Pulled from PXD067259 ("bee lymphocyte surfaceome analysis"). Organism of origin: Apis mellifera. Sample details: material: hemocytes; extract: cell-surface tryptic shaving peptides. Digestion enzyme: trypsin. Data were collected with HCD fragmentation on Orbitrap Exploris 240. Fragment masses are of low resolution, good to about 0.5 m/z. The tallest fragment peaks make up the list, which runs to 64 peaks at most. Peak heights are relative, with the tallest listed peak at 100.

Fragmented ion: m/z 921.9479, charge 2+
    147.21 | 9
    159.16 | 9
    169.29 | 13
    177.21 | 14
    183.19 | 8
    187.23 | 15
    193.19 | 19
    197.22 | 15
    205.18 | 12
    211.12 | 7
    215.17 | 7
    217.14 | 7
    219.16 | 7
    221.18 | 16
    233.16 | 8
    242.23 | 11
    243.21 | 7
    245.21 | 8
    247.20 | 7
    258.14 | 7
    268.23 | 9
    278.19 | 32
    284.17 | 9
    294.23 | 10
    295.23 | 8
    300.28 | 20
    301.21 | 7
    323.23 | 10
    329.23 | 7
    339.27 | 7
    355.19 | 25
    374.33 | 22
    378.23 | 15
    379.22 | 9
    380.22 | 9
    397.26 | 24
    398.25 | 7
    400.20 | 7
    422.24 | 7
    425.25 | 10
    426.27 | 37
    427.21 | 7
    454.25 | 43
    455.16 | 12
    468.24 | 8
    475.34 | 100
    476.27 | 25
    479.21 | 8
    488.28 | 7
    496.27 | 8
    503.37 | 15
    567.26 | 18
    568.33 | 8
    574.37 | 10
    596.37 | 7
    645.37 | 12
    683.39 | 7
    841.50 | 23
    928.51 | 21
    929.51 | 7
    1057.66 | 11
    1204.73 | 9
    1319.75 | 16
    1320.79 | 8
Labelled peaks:
m/z 147.21: y1 +K
m/z 374.33: y4 +GAV
m/z 503.37: y5 +E
m/z 574.37: y6 +A
m/z 645.37: y7 +A
m/z 841.50: y9 +PV
m/z 928.51: y10 +S
m/z 1057.66: y11 +E
m/z 1204.73: y12 +F
m/z 1319.75: y13 +D
m/z 221.18: b2 +GY
m/z 278.19: b3 +G
m/z 425.25: b4 +F
m/z 300.28: y3-NH3
m/z 193.19: a2
m/z 397.26: a4
m/z 496.27: a5
m/z 929.51: y10 iso1
m/z 1320.79: y13 iso1
Peptide matches:
1. GYGFVDFESPVAAEGAVK | 99%
Modifications: none
Calculated monoisotopic mass: 1841.8836 Da
Mass error: -1.3 ppm
Intensity explained: 33%
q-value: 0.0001
Protein's organism: Apis mellifera
Neutral mass: 1841.881 Da
Stretches of unproven order: G1-Y2, P10-V11, G15-V17